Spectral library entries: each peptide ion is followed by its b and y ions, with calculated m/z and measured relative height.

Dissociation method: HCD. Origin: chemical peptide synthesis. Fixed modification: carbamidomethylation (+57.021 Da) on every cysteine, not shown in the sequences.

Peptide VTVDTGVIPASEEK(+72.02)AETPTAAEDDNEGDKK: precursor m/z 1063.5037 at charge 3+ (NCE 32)
147.113	2	y1
201.123	33	b2
275.208	14	y2
300.192	1	b3
415.219	14	b4
447.256	5	y4
516.266	3	b5
560.741	4	y10++
573.288	16	b6
576.299	2	y5
596.260	1	y11++
646.784	1	y12++
672.356	24	b7
690.342	6	y6
695.310	16	y13++
745.834	2	y14++
785.440	10	b8
805.369	6	y7
845.874	6	y16++
920.396	3	y8
1010.453	2	y18++
1049.438	3	y9
1074.974	4	y19++
1118.490	7	y20++
1120.475	11	y10
1154.009	8	y21++
1191.512	2	y11
1202.535	100	y22++
1259.077	30	y23++
1292.560	2	y12
1298.647	2	b13
1308.612	7	y24++
1337.122	13	y25++
1389.613	42	y13
1445.160	25	y27++
1490.661	7	y14
1494.694	15	y28++
1619.703	5	y15
1690.740	6	y16

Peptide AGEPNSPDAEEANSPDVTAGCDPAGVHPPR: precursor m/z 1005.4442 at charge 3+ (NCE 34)
129.066	4	b2
175.119	24	y1
258.108	7	b3
272.172	9	y2
355.161	5	b4
369.224	87	y3
415.735	30	y8++
506.283	28	y4
556.236	11	b6
662.373	10	y6
733.410	4	y7
823.391	16	y16++
830.463	100	y8
866.907	7	y17++
923.929	7	y18++
945.490	11	y9
959.447	6	y19++
1105.521	6	y10
1124.008	6	y22++
1162.542	35	y11
1230.048	15	y24++
1233.579	15	y12
1334.627	20	y13
1433.695	7	y14
1645.775	13	y16

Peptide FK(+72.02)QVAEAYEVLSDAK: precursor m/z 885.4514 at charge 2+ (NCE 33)
147.113	42	y1
218.150	22	y2
333.177	5	y3
348.192	100	b2
420.209	25	y4
476.250	49	b3
533.293	35	y5
575.319	11	b4
632.361	20	y6
761.404	14	y7
924.467	22	y8
995.504	23	y9
1124.547	30	y10
1195.584	75	y11
1294.652	34	y12
1422.711	26	y13

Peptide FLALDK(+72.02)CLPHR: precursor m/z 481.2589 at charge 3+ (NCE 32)
175.119	38	y1
205.119	1	y3++
261.160	30	b2
312.178	10	y2
332.197	8	b3
409.231	100	y3
460.731	1	b7++
522.315	14	y4
560.308	1	b5
647.850	1	y10++
760.424	2	b6
882.461	1	y6
920.455	1	b7
1294.694	1	y10